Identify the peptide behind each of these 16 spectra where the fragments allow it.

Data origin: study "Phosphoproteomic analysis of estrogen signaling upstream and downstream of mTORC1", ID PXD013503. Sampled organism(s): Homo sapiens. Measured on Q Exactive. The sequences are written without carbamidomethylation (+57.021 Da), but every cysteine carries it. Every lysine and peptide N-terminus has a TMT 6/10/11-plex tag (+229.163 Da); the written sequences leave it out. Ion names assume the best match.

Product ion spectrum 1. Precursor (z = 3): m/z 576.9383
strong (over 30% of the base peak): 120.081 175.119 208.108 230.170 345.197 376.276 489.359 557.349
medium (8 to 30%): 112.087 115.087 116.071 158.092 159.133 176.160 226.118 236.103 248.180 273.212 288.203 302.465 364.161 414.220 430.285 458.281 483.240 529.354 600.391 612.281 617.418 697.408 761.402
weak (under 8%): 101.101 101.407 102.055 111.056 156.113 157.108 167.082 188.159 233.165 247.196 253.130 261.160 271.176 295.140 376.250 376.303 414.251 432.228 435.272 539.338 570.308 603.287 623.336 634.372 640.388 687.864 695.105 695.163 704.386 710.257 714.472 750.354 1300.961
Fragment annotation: none made
Possible sequences: unidentified
Precursor neutral mass: 1727.793 Da

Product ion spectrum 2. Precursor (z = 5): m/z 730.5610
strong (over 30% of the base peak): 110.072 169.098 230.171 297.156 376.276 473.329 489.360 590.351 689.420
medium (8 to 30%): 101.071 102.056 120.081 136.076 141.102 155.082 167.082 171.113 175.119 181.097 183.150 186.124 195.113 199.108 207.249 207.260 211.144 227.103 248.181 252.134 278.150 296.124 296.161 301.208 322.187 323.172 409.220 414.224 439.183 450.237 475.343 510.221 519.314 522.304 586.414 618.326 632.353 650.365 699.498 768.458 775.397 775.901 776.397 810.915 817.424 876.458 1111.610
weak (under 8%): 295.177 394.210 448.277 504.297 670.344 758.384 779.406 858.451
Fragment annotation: none made
Possible sequences: not identified
Precursor neutral mass: 3647.769 Da

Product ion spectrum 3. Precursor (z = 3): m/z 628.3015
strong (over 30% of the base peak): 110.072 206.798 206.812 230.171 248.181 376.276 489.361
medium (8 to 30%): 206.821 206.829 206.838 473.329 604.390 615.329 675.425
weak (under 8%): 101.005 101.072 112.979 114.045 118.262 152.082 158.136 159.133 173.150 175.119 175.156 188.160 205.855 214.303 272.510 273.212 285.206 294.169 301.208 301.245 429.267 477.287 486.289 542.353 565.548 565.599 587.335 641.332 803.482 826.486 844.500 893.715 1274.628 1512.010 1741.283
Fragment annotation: none made
Possible sequences: none found
Precursor neutral mass: 1881.883 Da

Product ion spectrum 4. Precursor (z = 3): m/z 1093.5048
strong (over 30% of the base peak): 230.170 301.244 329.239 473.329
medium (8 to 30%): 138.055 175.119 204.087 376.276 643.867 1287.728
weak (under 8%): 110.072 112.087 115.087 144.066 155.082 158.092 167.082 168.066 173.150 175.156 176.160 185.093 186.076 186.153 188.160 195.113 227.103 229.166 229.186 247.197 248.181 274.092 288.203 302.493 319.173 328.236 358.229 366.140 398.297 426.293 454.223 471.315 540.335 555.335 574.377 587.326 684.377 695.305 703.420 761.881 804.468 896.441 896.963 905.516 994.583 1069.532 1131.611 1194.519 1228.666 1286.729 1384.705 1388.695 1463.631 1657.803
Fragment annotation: 112.09 is immonium R-NH3, 155.08 is int. PG, 195.11 is int. PP, 227.10 is int. PE, 230.17 is intact tag, 301.24 is a1, 329.24 is b1, 376.28 is y1, 398.30 is a2, 426.29 is b2, 473.33 is y2, 555.34 is b3, 574.38 is y3, 684.38 is b4, 703.42 is y4, 761.88 is b12-H3PO4++, 804.47 is y5, 905.52 is y6, 1069.53 is b8, 1131.61 is y8, 1228.67 is y9, 1388.70 is y10, 1657.80 is y13
Possible sequences:
* VPEEAAQDRPMS[Phospho]PGDCPPETTETPK via the M+1 peak [highly likely, 90%]
Chemical formula: C129[13C]8H220N33[15N]2O51PS2; Source protein: Probable splicing factor YJU2B (YJU2B, P13994); Precursor neutral mass: 3277.493 Da (M+1 peak)

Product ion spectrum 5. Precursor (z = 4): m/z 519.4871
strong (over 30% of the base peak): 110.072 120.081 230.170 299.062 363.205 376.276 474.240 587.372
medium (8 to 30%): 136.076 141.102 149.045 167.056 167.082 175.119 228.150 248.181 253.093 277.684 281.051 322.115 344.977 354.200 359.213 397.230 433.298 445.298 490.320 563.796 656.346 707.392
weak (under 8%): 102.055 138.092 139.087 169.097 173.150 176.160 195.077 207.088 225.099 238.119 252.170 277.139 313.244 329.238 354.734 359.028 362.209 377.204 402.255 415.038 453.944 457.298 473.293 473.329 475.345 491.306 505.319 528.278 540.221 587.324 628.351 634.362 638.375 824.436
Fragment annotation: 102.06 is immonium E, 110.07 is immonium H, 120.08 is immonium F, 141.10 is int. PA-CO, 169.10 is int. PA, 225.10 is int. DH-CO, 230.17 is intact tag, 253.09 is int. DH, 359.21 is b1, 376.28 is y1, 397.23 is y5-H3PO4++, 473.29 is y2-NH3, 474.24 is b2, 490.32 is y2, 528.28 is y7-H3PO4++, 563.80 is y8-H3PO4++, 587.32 is b3, 587.37 is y3, 656.35 is b4-H3PO4, 824.44 is b6-H3PO4
Possible sequences:
* EDLS[Phospho]PAFDHS[Phospho]PNK [almost certain, 99%]
Chemical formula: C79[13C]8H135N19[15N]2O33P2; Precursor error: -1.1 ppm; Source protein: Tyrosine-protein phosphatase non-receptor type 2 (PTPN2, P17706); Precursor neutral mass: 2073.919 Da

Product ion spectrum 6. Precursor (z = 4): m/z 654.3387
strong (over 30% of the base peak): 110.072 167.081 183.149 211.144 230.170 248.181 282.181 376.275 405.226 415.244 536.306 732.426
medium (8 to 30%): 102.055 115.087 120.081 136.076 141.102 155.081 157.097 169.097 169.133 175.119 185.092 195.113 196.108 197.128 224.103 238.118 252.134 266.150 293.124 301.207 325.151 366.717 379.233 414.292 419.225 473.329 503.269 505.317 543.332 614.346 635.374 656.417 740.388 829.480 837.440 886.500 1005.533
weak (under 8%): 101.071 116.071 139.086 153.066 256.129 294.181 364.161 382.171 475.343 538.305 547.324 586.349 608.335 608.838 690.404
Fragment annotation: none made
Possible sequences: unassigned
Precursor neutral mass: 2613.326 Da

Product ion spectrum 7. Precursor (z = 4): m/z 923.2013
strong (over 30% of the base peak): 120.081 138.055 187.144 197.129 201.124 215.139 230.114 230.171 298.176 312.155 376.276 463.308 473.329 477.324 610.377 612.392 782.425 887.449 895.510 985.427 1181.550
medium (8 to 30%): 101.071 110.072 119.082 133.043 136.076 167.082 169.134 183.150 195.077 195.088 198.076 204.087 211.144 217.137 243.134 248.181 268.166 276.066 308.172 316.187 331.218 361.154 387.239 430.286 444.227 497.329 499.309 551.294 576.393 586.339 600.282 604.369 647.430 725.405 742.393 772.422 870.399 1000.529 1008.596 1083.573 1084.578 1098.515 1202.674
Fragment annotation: 101.07 is immonium Q, 110.07 is immonium H, 120.08 is immonium F, 133.04 is immonium C(cam), 187.14 is int. IT-CO, 195.09 is int. GH, 197.13 is int. IT-H2O, 215.14 is int. IT, 230.11 is int. TQ, 230.17 is intact tag, 243.13 is int. LE, 276.07 is int. CD, 298.18 is int. TIT-H2O, 308.17 is int. GHL, 316.19 is int. TIT, 331.22 is b1, 361.15 is int. TQM, 376.28 is y1, 430.29 is b2, 463.31 is y2, 499.31 is b3-H3PO4, 610.38 is y3, 612.39 is b4-H3PO4, 725.41 is y4, 772.42 is b5-H3PO4, 782.43 is y5, 870.40 is b5, 887.45 is b6-H3PO4, 895.51 is y6, 985.43 is b6, 1000.53 is b7-H3PO4, 1008.60 is y7, 1098.52 is b7, 1181.55 is b8-H2O, 1202.67 is y9
Possible sequences:
* TVS[Phospho]LCDITITQMLEEDSNQGHLIGDFSK [almost certain, 99%]
Chemical formula: C149[13C]8H256N37[15N]2O56PS2; Precursor error: -0.3 ppm; Source protein: M-phase inducer phosphatase 3 (CDC25C, P30307); Precursor neutral mass: 3688.776 Da

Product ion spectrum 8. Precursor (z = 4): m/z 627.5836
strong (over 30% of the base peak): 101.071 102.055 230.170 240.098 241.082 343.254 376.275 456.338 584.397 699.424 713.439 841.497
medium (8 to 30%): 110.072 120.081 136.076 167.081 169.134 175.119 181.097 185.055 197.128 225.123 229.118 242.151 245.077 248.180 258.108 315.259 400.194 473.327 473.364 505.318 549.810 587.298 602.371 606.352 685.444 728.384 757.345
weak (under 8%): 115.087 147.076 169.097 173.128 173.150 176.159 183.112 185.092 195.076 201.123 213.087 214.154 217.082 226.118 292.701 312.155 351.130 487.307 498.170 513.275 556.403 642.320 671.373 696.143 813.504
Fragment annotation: 101.07 is immonium Q, 102.06 is immonium E, 173.13 is int. IS-CO, 183.11 is int. IS-H2O, 201.12 is int. IS, 214.15 is int. LQ-CO, 217.08 is int. DE-CO, 229.12 is int. LD, 230.17 is intact tag, 240.10 is int. QE-H2O, 242.15 is int. LQ, 245.08 is int. DE, 258.11 is int. QE, 315.26 is a1, 343.25 is b1, 376.28 is y1, 456.34 is b2, 487.31 is y2-H2O, 498.17 is int. SSRS[Phospho], 505.32 is y2, 549.81 is y8-H3PO4++, 556.40 is a3, 584.40 is b3, 602.37 is y3, 606.35 is y9-H3PO4++, 685.44 is a4, 699.42 is y4, 713.44 is b4, 728.38 is y11-H3PO4++, 813.50 is a5, 841.50 is b5
Possible sequences:
* LLQEQLDEISSRS[Phospho]PPEK [more likely than not, 65%]
* LLQEQLDEISS[Phospho]RSPPEK [less likely, 15%]
* LLQEQLDEIS[Phospho]SRSPPEK [less likely, 15%]
Source protein: Zinc finger FYVE domain-containing protein 26 (ZFYVE26, Q68DK2); Precursor neutral mass: 2506.305 Da

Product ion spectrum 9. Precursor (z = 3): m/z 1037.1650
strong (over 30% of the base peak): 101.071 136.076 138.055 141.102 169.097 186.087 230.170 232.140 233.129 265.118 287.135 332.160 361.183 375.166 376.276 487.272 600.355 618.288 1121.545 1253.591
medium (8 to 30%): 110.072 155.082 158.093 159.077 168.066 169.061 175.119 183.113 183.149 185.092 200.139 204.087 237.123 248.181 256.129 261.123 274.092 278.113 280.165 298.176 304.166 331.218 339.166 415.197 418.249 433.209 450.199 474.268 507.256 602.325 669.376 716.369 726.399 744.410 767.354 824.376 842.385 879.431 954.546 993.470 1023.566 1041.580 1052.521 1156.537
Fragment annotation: none made
Possible sequences: not identified
Precursor neutral mass: 3108.473 Da

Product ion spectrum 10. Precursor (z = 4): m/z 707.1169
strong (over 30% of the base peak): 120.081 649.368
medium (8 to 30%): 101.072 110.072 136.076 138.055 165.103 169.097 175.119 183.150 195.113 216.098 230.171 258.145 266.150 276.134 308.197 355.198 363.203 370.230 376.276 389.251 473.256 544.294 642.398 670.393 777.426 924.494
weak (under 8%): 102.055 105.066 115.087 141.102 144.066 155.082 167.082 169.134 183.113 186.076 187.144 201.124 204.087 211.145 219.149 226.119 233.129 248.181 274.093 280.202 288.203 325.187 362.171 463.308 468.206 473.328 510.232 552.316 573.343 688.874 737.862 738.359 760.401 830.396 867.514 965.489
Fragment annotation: 101.07 is immonium Q, 110.07 is immonium H, 120.08 is immonium F, 136.08 is immonium Y, 141.10 is int. AP-CO, 169.10 is int. AP, 175.12 is y1, 183.11 is int. LS-H2O, 183.15 is int. PL-CO, 201.12 is int. LS, 211.15 is int. PL, 216.10 is int. SQ, 226.12 is int. QP, 230.17 is intact tag, 258.15 is int. GLS, 276.13 is int. FQ, 288.20 is y2, 325.19 is y5++, 362.17 is int. PYT, 389.25 is y3, 473.26 is b3-H3PO4, 544.29 is b4-H3PO4, 552.32 is y4, 649.37 is y5, 688.87 is b12-H3PO4++, 737.86 is b12++, 738.36 is b12++ M+1, 760.40 is y6-NH3, 777.43 is y6, 867.51 is b7-H3PO4, 924.49 is y7, 965.49 is b7
Possible sequences:
* SSS[Phospho]APLIHGLSDLSQVFQPYTLR [about even, 55%]
* SS[Phospho]SAPLIHGLSDLSQVFQPYTLR [less likely, 30%]
* S[Phospho]SSAPLIHGLSDLSQVFQPYTLR [less likely, 15%]
Source protein: PABIR family member 2 (PABIR2, Q7Z309); Precursor neutral mass: 2824.438 Da

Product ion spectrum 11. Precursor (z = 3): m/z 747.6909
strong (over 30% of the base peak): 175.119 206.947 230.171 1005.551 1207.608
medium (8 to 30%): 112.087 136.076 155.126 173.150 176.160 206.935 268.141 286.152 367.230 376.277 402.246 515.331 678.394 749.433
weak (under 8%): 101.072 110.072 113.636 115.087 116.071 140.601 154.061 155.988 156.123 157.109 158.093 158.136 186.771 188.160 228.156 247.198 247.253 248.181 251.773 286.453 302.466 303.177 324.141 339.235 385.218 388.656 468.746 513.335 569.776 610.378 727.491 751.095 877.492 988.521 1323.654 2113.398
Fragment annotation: 101.07 is immonium Q, 110.07 is immonium H, 112.09 is immonium R-NH3, 136.08 is immonium Y, 157.11 is y1-H2O, 158.09 is y1-NH3, 175.12 is y1, 230.17 is intact tag, 286.15 is y2-NH3, 303.18 is y2, 339.24 is a1, 367.23 is b1, 385.22 is y3-NH3, 402.25 is y3, 468.75 is b7-H3PO4++, 515.33 is y4, 569.78 is b9-H3PO4++, 678.39 is y5, 749.43 is y6, 877.49 is y7, 988.52 is y8-NH3, 1005.55 is y8, 1207.61 is y10
Possible sequences:
* HGARTS[Phospho]DSDQQAYLVQR [about even, 55%]
* HGART[Phospho]SDSDQQAYLVQR [about even, 45%]
Source protein: Optineurin (OPTN, Q96CV9); Precursor neutral mass: 2240.051 Da

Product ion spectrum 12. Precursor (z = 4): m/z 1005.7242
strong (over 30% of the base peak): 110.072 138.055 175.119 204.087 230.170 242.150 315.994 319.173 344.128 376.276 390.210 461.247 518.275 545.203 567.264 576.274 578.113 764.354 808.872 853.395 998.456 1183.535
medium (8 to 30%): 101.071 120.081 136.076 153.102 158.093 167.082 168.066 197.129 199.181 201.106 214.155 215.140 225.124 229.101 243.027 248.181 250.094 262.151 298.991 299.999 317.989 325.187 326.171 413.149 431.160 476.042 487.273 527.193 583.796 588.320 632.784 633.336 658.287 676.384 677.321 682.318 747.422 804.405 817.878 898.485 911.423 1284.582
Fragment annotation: none made
Possible sequences: not identified
Precursor neutral mass: 4018.868 Da

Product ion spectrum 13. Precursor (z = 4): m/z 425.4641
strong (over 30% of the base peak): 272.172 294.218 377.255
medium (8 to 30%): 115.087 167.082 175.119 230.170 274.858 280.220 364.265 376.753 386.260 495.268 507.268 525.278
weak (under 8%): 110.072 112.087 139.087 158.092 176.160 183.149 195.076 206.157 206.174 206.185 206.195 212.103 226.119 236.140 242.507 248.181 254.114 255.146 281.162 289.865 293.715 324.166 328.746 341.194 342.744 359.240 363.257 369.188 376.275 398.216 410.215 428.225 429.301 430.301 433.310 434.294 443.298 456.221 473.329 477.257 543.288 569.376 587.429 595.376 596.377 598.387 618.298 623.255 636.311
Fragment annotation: 112.09 is immonium R-NH3, 158.09 is y1-NH3, 175.12 is y1, 226.12 is int. PQ, 230.17 is intact tag, 255.15 is y2-NH3, 272.17 is y2, 294.22 is b1++, 341.19 is y3-H3PO4, 342.74 is b2++, 377.26 is b3-H3PO4++, 428.23 is y4-H3PO4, 525.28 is y5-H3PO4, 587.43 is b1, 623.26 is y5
Possible sequences:
* KPS[Phospho]PQPSS[Phospho]PR [highly likely, 90%]
* KPS[Phospho]PQPS[Phospho]SPR [less likely, 10%]
Chemical formula: C62[13C]8H119N17[15N]2O25P2; Precursor error: -2.1 ppm; Source protein: Cyclin-K (CCNK, O75909); Precursor neutral mass: 1697.827 Da

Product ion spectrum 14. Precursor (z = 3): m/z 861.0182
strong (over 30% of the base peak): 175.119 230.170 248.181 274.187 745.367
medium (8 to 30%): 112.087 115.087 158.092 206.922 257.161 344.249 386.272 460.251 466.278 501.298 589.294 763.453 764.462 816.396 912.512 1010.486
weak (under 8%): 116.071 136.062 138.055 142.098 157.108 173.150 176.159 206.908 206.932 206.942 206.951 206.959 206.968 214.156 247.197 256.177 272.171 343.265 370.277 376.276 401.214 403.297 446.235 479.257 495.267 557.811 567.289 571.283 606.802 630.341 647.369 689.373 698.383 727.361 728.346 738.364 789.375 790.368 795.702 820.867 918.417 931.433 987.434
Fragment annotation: 112.09 is immonium R-NH3, 157.11 is y1-H2O, 158.09 is y1-NH3, 175.12 is y1, 230.17 is intact tag, 256.18 is y2-H2O, 257.16 is y2-NH3, 274.19 is y2, 386.27 is b1, 460.25 is y4, 501.30 is b2, 571.28 is y5-H2O, 589.29 is y5, 630.34 is b3, 727.36 is b4-H2O, 728.35 is b4-NH3, 745.37 is b4, 789.38 is y7, 790.37 is y7 M+1, 918.42 is y8, 931.43 is b6, 987.43 is y9-H3PO4
Possible sequences:
* RDEDGES[Phospho]GGQRS[Phospho]EAEEGEVR [almost certain, 99%]
Chemical formula: C91[13C]4H156N31[15N]O48P2; Precursor error: -0.1 ppm; Source protein: Band 4.1-like protein 1 (EPB41L1, Q9H4G0); Precursor neutral mass: 2580.033 Da

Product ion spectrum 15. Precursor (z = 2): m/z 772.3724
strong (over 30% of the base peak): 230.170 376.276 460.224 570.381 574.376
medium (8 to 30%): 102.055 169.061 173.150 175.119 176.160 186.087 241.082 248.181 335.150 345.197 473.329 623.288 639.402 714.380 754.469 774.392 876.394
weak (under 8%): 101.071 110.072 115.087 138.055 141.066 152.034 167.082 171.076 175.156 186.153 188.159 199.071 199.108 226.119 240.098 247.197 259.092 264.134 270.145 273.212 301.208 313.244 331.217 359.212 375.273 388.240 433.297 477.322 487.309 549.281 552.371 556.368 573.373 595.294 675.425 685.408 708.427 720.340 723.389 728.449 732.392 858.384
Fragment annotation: 230.17 is intact tag, 345.20 is b1, 376.28 is y1, 460.22 is b2, 473.33 is y2, 552.37 is y3-H2O, 570.38 is y3, 595.29 is a3, 623.29 is b3, 639.40 is y4-H3PO4, 720.34 is b4, 723.39 is parent-H3PO4++, 876.39 is b6-H3PO4
Possible sequences:
* DDYPSS[Phospho]PPK [highly likely, 95%]
Chemical formula: C60[13C]8H105N12[15N]2O24P; Precursor error: -4.6 ppm; Source protein: SUMO-conjugating enzyme UBC9 (UBE2I, P63279); Precursor neutral mass: 1542.730 Da

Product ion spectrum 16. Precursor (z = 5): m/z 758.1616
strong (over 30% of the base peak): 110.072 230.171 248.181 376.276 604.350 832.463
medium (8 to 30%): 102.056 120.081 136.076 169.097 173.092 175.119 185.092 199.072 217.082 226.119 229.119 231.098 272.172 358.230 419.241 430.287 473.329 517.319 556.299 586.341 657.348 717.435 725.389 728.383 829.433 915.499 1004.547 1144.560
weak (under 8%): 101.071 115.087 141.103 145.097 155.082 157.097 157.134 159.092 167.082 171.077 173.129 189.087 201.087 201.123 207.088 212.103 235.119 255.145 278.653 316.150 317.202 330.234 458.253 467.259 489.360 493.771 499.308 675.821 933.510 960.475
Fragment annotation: 101.07 is immonium Q, 102.06 is immonium E, 110.07 is immonium H, 120.08 is immonium F, 145.10 is int. TA-CO, 155.08 is int. TA-H2O, 157.10 is int. PS-CO, 167.08 is int. PS-H2O, 173.09 is int. TA, 173.13 is int. LS-CO, 175.12 is y1, 185.09 is int. PS, 189.09 is int. DT-CO, 199.07 is int. DT-H2O, 201.09 is int. AE, 201.12 is int. LS, 217.08 is int. DT, 229.12 is int. LD, 230.17 is intact tag, 255.15 is y2-NH3, 272.17 is y2, 278.65 is y4++, 316.15 is int. SLD, 317.20 is b1, 419.24 is y3, 430.29 is b2, 499.31 is b3-H2O, 517.32 is b3, 556.30 is y4, 586.34 is b4-H2O, 604.35 is b4, 657.35 is y5, 675.82 is y12-H3PO4++, 717.44 is b5, 728.38 is y6, 829.43 is y7, 832.46 is b6, 915.50 is b7-H2O, 933.51 is b7, 960.48 is y8, 1004.55 is b8, 1144.56 is y10
Possible sequences:
* SLSSLDTALAELREN[Deamidated]HGQADHS[Phospho]PSMTATHFPR [about even, 55%]
* SLSSLDTALAELRENHGQADHS[Phospho]PSMTATHFPR via the M+1 peak [less likely, 25%]
* SLSSLDTALAELRENHGQ[Deamidated]ADHS[Phospho]PSMTATHFPR [less likely, 10%]
Precursor neutral mass: 3785.772 Da